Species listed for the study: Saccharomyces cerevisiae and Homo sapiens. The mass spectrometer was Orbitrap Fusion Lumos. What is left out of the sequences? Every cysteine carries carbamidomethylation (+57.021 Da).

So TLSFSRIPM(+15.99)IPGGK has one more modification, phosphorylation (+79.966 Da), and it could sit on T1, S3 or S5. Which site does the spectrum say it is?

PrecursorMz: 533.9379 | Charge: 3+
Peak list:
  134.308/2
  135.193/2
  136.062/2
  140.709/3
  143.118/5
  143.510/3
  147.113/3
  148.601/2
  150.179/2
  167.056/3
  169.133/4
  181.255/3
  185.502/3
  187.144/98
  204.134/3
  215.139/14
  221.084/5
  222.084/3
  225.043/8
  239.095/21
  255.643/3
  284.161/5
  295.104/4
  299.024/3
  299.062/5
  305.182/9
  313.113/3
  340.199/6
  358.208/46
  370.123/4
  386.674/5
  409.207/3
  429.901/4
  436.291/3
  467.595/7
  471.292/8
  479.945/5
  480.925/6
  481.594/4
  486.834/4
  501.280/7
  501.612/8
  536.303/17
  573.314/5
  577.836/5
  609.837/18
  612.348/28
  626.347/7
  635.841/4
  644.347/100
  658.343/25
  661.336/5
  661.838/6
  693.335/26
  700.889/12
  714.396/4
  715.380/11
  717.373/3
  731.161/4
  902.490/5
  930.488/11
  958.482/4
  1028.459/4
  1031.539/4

S3 carries the modification: TLS(+79.97)FSRIPM(+15.99)IPGGK. b_2 at 215.139 and y_12^2+ at 693.335 can be explained by S3 but not by T1. y_10^2+ at 536.303 and y_11^2+ at 609.837 can be matched with the modification on S3, but not with it on S5.

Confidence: 0.99
Fragment annotation:
m/z 147.113: y_1
m/z 187.144: a_2
m/z 204.134: y_2
m/z 215.139: b_2
m/z 284.161: b_3-98
m/z 340.199: y_4-18
m/z 358.208: y_4
m/z 386.674: b_6^2+
m/z 471.292: y_5
m/z 501.280: precursor-98^3+
m/z 501.612: precursor-98^3+ M+1
m/z 536.303: y_10^2+
m/z 577.836: y_11-64^2+
m/z 609.837: y_11^2+
m/z 644.347: y_12-98^2+
m/z 661.336: y_12-64^2+
m/z 661.838: y_12-64^2+ M+1
m/z 693.335: y_12^2+
m/z 700.889: y_13-98^2+
m/z 715.380: y_7
m/z 1031.539: b_9-98